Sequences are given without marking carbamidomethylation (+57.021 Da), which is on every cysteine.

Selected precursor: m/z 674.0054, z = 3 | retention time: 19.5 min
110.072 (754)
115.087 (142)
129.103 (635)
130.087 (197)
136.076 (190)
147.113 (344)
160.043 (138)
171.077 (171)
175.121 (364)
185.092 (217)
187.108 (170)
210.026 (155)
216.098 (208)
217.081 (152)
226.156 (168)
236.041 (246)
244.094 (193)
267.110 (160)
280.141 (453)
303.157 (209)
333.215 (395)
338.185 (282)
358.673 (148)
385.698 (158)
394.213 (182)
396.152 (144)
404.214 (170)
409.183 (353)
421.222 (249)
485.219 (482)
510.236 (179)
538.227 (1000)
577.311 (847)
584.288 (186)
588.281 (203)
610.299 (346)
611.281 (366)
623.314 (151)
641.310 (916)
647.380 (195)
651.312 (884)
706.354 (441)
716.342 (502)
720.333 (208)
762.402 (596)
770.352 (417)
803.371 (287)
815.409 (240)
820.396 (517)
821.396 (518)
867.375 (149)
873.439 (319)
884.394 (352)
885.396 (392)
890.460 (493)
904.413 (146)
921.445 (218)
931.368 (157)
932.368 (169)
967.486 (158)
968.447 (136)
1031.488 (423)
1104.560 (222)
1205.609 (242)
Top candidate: KPSQM[Oxidation]QVTDVQDNSISVK
Match confidence: 0.90
Next best: KP[Oxidation]SQMQVTDVQDNSISVK, probability 0.10
Localization is not certain.
Modified residues: oxidation on M5; Molecular formula: C83H142N24O32S; Precursor mass error: +0.0 ppm; Share of listed intensity explained: 27%; Bonds covered: 11 of 17; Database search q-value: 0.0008; Organism: Homo sapiens; Specificity: one end was not made by the enzyme
Assigned peaks for the leading candidate:
* 129.103 = y1-H2O
* 130.087 = y1-NH3
* 147.113 = y1
* 226.156 = b2
* 333.215 = y3
* 358.673 = b6++
* 588.281 = b5
* 647.380 = y6
* 716.342 = b6
* 762.402 = y7
* 815.409 = b7
* 873.439 = y8-NH3
* 890.460 = y8
* 967.486 = b9-CH4SO
* 1031.488 = b9
* 1104.560 = y10
* 1205.609 = y11

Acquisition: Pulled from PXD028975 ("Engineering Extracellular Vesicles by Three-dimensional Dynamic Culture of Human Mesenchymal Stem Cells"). The analysed material came from Homo sapiens. Digest: trypsin. Instrument of acquisition: Q Exactive HF.